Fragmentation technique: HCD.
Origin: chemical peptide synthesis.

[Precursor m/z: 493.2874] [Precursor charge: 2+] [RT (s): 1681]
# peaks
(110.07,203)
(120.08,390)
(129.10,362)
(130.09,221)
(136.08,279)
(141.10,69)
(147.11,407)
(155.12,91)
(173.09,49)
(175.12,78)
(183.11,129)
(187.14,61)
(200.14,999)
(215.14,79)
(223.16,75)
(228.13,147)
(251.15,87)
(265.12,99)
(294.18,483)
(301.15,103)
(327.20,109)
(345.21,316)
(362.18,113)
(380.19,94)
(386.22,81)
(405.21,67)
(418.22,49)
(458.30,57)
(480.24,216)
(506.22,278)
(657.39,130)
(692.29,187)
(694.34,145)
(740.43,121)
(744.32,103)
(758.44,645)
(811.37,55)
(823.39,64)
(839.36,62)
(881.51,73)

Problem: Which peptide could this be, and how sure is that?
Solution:
1. NITAQLPTK | 99%

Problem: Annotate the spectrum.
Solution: 147.11 y1, 345.21 y3, 458.30 y4, 657.39 y6, 758.44 y7, 228.13 b2, 129.10 y1-H2O, 130.09 y1-NH3, 327.20 y3-H2O, 740.43 y7-H2O, 200.14 a2, 173.09 internal TA, 187.14 internal IT-CO, 215.14 internal IT, 301.15 internal TAQ